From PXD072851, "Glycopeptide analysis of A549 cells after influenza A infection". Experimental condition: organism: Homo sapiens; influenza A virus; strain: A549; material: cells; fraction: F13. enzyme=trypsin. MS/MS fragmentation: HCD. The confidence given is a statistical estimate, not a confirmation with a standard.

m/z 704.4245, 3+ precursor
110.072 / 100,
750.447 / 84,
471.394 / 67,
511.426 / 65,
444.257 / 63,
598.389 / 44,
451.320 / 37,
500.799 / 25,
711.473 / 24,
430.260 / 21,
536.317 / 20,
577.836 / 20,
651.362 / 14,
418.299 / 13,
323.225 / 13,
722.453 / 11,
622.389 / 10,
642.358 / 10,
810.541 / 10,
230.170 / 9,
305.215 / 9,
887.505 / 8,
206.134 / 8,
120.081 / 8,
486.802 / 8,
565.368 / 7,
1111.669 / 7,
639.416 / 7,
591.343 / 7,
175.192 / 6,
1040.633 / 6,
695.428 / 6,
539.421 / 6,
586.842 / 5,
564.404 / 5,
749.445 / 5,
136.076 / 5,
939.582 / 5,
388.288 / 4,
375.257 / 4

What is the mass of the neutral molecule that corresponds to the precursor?
The calculation (m/z − 1.00728) × 3 returns 2110.252 Da.

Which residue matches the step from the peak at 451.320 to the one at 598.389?
Delta = 147.069; match: phenylalanine (F) (residue mass 147.068).

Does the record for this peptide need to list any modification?
Yes. Reportable: a TMTpro tag on the N-terminus and a TMTpro tag on K13.

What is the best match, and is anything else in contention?
(+304.21)-LFGQHLATEVIFK(+304.21)
Certainty: firm, 99%
Alternative assignments: none found

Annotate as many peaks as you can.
[(451.320, "y1"), (598.389, "y2"), (711.473, "y3"), (810.541, "y4"), (939.582, "y5"), (1040.633, "y6"), (1111.669, "y7"), (418.299, "b1"), (565.368, "b2"), (622.389, "b3"), (750.447, "b4"), (887.505, "b5"), (444.257, "b5^2"), (500.799, "b6^2"), (536.317, "b7^2"), (586.842, "b8^2"), (651.362, "b9^2"), (577.836, "b8-18^2"), (642.358, "b9-18^2"), (722.453, "a4"), (110.072, "immonium H"), (120.081, "immonium F"), (305.215, "whole tag")]

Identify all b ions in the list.
b1, b2, b3, b4, b5, b6, b7, b8 and b9.

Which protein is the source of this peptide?
Torsin-1B (TOR1B, O14657, Homo sapiens), residues 76 to 88.

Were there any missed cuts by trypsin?
The peptide contains none.

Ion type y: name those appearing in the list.
y1, y2, y3, y4, y5, y6 and y7.